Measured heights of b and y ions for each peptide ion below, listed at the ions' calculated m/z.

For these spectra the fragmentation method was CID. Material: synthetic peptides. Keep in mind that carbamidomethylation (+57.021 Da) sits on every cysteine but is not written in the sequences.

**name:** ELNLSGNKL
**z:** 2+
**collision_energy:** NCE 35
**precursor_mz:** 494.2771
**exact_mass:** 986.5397
# ProductMz  Int.  annotation
216.1343  1  y4(2+)
243.1339  11  b2
260.1969  10  y2
357.1768  10  b3
373.2138  15  y7(2+)
374.2398  8  y3
428.7298  51  b8(2+)
429.7558  11  y8(2+)
431.2613  52  y4
470.2609  14  b4
518.2933  100  y5
557.2930  7  b5
614.3144  13  b6
631.3774  19  y6
728.3574  8  b7
745.4203  30  y7
856.4523  14  b8
858.5043  2  y8

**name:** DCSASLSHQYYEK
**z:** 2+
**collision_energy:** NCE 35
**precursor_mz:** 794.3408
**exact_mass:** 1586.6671
# ProductMz  Int.  annotation
276.0649  11  b2
363.0969  4  b3
434.1340  3  b4
439.2187  19  y3
477.7194  2  y7(2+)
521.1660  4  b5
534.2615  2  y8(2+)
577.7775  8  y9(2+)
602.2820  30  y4
613.2960  13  y10(2+)
634.2501  4  b6
656.7668  37  b11(2+)
721.2821  8  b7
730.3406  29  y5
736.8274  74  y12(2+)
858.3411  12  b8
867.3995  44  y6
954.4316  100  y7
986.3996  23  b9
1067.5156  36  y8
1149.4629  28  b10
1154.5476  57  y9
1225.5848  19  y10
1312.5262  41  b11
1441.5688  23  b12

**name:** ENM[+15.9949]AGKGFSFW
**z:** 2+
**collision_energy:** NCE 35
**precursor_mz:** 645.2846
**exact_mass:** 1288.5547
# ProductMz  Int.  annotation
205.0972  100  y1
244.0928  6  b2
324.1445  2  b6(2+)
352.1656  89  y2
386.1949  2  y6(2+)
391.1282  16  b3
426.1895  3  b8(2+)
439.1976  60  y3
462.1653  16  b4
469.7055  3  b9(2+)
519.1868  8  b5
523.7418  34  y9(2+)
543.2397  66  b10(2+)
580.7633  8  y10(2+)
586.2660  11  y4
771.3824  15  y6
828.4039  84  y7
851.3716  47  b8
899.4410  52  y8
938.4036  27  b9
1046.4764  13  y9
1085.4720  82  b10

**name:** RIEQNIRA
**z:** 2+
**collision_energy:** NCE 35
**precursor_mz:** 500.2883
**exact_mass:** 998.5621
# ProductMz  Int.  annotation
270.1924  15  b2
359.2401  8  y3
399.2350  69  b3
455.7645  100  b7(2+)
473.2831  23  y4
527.2936  23  b4
601.3416  69  y5
641.3365  62  b5
730.3842  31  y6
754.4206  54  b6
843.4683  31  y7

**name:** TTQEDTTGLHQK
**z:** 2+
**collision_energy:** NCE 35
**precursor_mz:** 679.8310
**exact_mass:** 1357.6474
# ProductMz  Int.  annotation
275.1714  11  y2
412.2303  37  y3
450.2327  9  y8(2+)
460.2038  15  b4
514.7540  7  y9(2+)
525.3143  13  y4
542.7489  4  b10(2+)
575.2308  24  b5
578.7833  100  y10(2+)
582.3358  33  y5
606.7782  15  b11(2+)
629.3071  37  y11(2+)
777.3261  4  b7
784.4312  46  y7
899.4581  37  y8
947.4316  11  b9
1028.5007  41  y9
1084.4906  26  b10
1156.5593  15  y10
1212.5491  11  b11

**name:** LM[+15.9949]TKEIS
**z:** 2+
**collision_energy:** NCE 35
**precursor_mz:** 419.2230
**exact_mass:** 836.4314
# ProductMz  Int.  annotation
219.1339  7  y2
261.1267  34  b2
310.1596  5  b5(2+)
362.1744  12  b3
366.7017  88  b6(2+)
476.2715  7  y4
490.2694  3  b4
577.3192  100  y5
619.3120  33  b5
724.3546  14  y6
732.3961  88  b6

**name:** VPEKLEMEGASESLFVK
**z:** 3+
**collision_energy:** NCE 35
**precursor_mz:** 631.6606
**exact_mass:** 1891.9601
# ProductMz  Int.  annotation
246.1812  2  y2
326.1711  2  b3
393.2496  5  y3
405.2238  5  y7(2+)
414.2202  3  b7(2+)
440.7424  3  y8(2+)
454.2660  2  b4
469.2531  4  y9(2+)
478.7415  9  b8(2+)
506.3337  5  y4
507.2522  5  b9(2+)
533.7744  6  y10(2+)
542.7708  18  b10(2+)
567.3501  2  b5
586.2868  9  b11(2+)
593.3657  24  y5
599.2946  100  y11(2+)
650.8081  5  b12(2+)
694.3241  4  b13(2+)
696.3926  5  b6
722.4083  14  y6
750.8661  2  b14(2+)
784.4055  4  y14(2+)
809.4404  34  y7
824.4004  6  b15(2+)
827.4332  7  b7
848.9268  19  y15(2+)
873.9346  6  b16(2+)
880.4775  6  y8
897.4531  36  y16(2+)
937.4989  16  y9
956.4758  6  b8
1013.4972  2  b9
1066.5415  2  y10
1084.5343  3  b10